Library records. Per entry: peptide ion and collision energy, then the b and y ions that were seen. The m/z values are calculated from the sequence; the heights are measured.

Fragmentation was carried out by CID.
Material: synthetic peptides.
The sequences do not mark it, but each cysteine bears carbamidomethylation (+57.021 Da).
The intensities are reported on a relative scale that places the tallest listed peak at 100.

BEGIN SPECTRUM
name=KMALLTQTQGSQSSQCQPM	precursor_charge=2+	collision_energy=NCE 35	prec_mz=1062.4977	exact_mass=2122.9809
# M/Z	relative abundance (%)	ion
331.180	6	b3
375.170	7	y3
444.264	24	b4
508.284	3	b9 2+
535.200	20	y4
557.348	69	b5
580.311	2	b11 2+
644.340	4	b12 2+
658.396	34	b6
663.259	11	y5
687.856	5	b13 2+
731.372	7	b14 2+
750.291	17	y6
786.454	69	b7
795.401	15	b15 2+
837.323	26	y7
875.417	51	b16 2+
887.502	55	b8
965.382	28	y8
1015.560	100	b9
1052.414	9	y9
1072.582	11	b10
END SPECTRUM

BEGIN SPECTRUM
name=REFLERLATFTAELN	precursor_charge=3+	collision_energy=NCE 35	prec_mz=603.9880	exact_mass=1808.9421
# M/Z	relative abundance (%)	ion
217.113	1	b3 2+
246.145	3	y2
273.655	1	b4 2+
286.151	1	b2
375.187	1	y3
416.227	1	b6 2+
433.219	1	b3
446.225	1	y4
508.288	2	b8 2+
546.303	1	b4
547.272	3	y5
558.812	2	b9 2+
568.309	1	y10 2+
632.346	6	b10 2+
632.830	6	y11 2+
675.346	1	b5
682.870	5	b11 2+
689.372	1	y12 2+
694.341	1	y6
718.388	9	b12 2+
762.906	1	y13 2+
782.910	56	b13 2+
795.388	1	y7
827.428	1	y14 2+
831.447	1	b6
839.452	100	b14 2+
866.425	1	y8
944.531	1	b7
979.509	1	y9
END SPECTRUM

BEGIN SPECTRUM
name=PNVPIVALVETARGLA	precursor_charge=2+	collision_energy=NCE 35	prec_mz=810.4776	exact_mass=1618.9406
# M/Z	relative abundance (%)	ion
260.160	1	y3
311.171	24	b3
408.224	1	b4
416.262	4	y4
465.274	1	y9 2+
487.299	5	y5
521.308	5	b5
550.327	1	y11 2+
588.346	11	y6
606.869	1	y12 2+
620.377	12	b6
655.396	2	y13 2+
680.901	18	b13 2+
691.414	8	b7
704.930	5	y14 2+
709.412	5	b14 2+
717.389	24	y7
761.951	1	y15 2+
765.954	30	b15 2+
804.498	1	b8
816.457	17	y8
903.566	9	b9
929.541	20	y9
1000.579	34	y10
1032.609	5	b10
1099.647	15	y11
1133.656	3	b11
1204.694	2	b12
1212.731	4	y12
1309.784	100	y13
1360.795	1	b13
1408.852	5	y14
1417.816	1	b14
1522.895	1	y15
1530.900	1	b15
END SPECTRUM

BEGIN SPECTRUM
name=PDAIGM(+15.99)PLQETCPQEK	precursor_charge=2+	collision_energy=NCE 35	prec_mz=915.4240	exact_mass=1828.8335
# M/Z	relative abundance (%)	ion
276.155	1	y2
284.124	5	b3
397.208	5	b4
404.214	1	y3
454.230	1	b5
501.267	17	y4
510.227	1	y8 2+
601.265	12	b6
615.295	3	y10 2+
661.297	9	y5
688.813	1	y11 2+
698.318	1	b7
717.324	2	y12 2+
762.345	11	y6
773.866	4	y13 2+
809.384	9	y14 2+
811.402	5	b8
866.898	1	y15 2+
891.388	16	y7
939.460	4	b9
1019.446	11	y8
1068.503	6	b10
1132.530	3	y9
1169.551	5	b11
1229.583	100	y10
1329.581	10	b12
1376.618	7	y11
1426.634	1	b13
1433.640	29	y12
1546.724	3	y13
1554.693	1	b14
1617.761	1	y14
1683.735	3	b15
1732.788	1	y15
END SPECTRUM

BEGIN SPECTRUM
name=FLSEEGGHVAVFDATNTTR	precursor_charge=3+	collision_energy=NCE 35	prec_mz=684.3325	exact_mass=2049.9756
# M/Z	relative abundance (%)	ion
246.132	1	y4 2+
261.160	10	b2
276.167	5	y2
296.656	1	y5 2+
332.175	1	y6 2+
348.192	2	b3
377.214	6	y3
429.193	2	b8 2+
463.222	14	y8 2+
477.234	2	b4
491.257	20	y4
512.757	6	y9 2+
514.246	18	b10 2+
548.275	2	y10 2+
563.780	34	b11 2+
592.305	40	y5
597.809	4	y11 2+
606.277	7	b5
637.314	23	b12 2+
663.298	32	b6
663.342	32	y6
666.339	38	y12 2+
694.828	12	b13 2+
694.849	12	y13 2+
720.320	1	b7
723.360	9	y14 2+
730.346	23	b14 2+
778.369	27	y7
780.870	12	b15 2+
787.882	3	y15 2+
837.892	6	b16 2+
852.403	4	y16 2+
857.379	3	b8
888.415	13	b17 2+
895.919	100	y17 2+
925.437	31	y8
938.939	4	b18 2+
952.461	4	y18 2+
956.447	3	b9
1024.506	7	y9
1027.484	12	b10
1095.543	2	y10
1126.553	17	b11
1194.611	1	y11
1273.621	1	b12
1388.648	1	b13
1388.692	1	y13
1459.685	1	b14
END SPECTRUM

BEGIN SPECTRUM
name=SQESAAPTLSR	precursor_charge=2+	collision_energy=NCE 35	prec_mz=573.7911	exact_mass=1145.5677
# M/Z	relative abundance (%)	ion
175.119	3	y1
216.098	38	b2
262.151	9	y2
287.171	1	y5 2+
322.690	1	y6 2+
345.140	26	b3
358.208	2	y7 2+
375.235	4	y3
432.173	14	b4
466.246	2	y9 2+
476.283	3	y4
503.210	33	b5
530.275	4	y10 2+
573.336	1	y5
574.247	1	b6
644.373	100	y6
671.299	1	b7
715.410	36	y7
772.347	2	b8
802.442	67	y8
885.431	7	b9
931.484	97	y9
972.463	2	b10
1059.543	1	y10
END SPECTRUM